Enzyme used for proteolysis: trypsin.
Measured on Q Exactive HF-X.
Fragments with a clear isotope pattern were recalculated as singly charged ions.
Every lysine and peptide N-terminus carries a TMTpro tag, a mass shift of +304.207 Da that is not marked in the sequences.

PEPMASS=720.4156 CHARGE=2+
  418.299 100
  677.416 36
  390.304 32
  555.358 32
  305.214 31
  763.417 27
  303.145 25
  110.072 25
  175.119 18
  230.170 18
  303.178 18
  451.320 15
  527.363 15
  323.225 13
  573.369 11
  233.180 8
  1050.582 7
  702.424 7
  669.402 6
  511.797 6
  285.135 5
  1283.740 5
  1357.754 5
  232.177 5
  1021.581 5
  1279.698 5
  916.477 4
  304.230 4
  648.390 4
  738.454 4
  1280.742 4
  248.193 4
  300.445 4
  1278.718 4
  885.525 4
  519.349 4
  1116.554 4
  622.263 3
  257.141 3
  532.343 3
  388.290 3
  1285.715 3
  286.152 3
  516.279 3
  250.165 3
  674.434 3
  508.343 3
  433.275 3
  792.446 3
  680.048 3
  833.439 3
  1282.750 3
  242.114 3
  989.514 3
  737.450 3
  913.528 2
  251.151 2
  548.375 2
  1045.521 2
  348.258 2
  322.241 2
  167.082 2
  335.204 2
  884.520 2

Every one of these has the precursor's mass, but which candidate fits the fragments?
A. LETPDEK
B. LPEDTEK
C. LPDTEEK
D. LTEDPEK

D: LTEDPEK.

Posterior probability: 95%
Fragment ions:
mz,ion
305.214,intact tag
390.304,a1
418.299,b1
451.320,y1
519.349,b2
648.390,b3
677.416,y3
763.417,b4
792.446,y4
989.514,b6